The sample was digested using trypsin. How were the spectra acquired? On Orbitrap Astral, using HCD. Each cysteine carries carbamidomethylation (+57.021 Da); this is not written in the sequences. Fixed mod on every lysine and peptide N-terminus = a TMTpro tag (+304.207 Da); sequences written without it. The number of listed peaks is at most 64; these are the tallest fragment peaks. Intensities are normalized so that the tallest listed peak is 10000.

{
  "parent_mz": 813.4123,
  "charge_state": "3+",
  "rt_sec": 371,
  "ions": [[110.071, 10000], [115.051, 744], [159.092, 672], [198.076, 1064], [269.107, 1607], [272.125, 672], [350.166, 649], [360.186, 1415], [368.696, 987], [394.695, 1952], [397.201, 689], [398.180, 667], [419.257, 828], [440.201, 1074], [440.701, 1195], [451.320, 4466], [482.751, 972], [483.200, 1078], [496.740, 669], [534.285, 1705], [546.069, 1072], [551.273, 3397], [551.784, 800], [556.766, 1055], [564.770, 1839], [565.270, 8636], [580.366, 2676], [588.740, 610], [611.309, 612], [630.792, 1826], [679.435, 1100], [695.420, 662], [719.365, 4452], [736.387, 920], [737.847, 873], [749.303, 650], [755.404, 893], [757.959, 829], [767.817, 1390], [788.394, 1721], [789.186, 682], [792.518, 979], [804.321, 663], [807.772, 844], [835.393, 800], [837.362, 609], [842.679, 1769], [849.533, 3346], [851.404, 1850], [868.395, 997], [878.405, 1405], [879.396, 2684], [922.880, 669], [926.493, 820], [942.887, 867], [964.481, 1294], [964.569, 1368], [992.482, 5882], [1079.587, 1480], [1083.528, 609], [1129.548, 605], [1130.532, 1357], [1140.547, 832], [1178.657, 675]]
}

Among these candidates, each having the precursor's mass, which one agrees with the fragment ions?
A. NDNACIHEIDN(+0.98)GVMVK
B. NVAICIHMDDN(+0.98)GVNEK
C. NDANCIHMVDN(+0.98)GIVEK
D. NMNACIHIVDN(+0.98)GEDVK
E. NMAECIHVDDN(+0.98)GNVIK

Pick C, NDANCIHMVDN(+0.98)GIVEK.

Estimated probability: 0.99
Peak annotations: 110.071 imm H, 269.107 internal-HM, 419.257 b1+, 451.320 y1+, 483.200 internal-HMVD, 534.285 b2+, 556.766 b7-NH3++, 565.270 b7++, 580.366 y2+, 630.792 b8++, 679.435 y3+, 719.365 b4+, 737.847 b10++, 792.518 y4+, 849.533 y5+, 851.404 a5+, 879.396 b5+, 964.481 a6+, 964.569 y6+, 992.482 b6+, 1079.587 y7+, 1129.548 b7+, 1178.657 y8+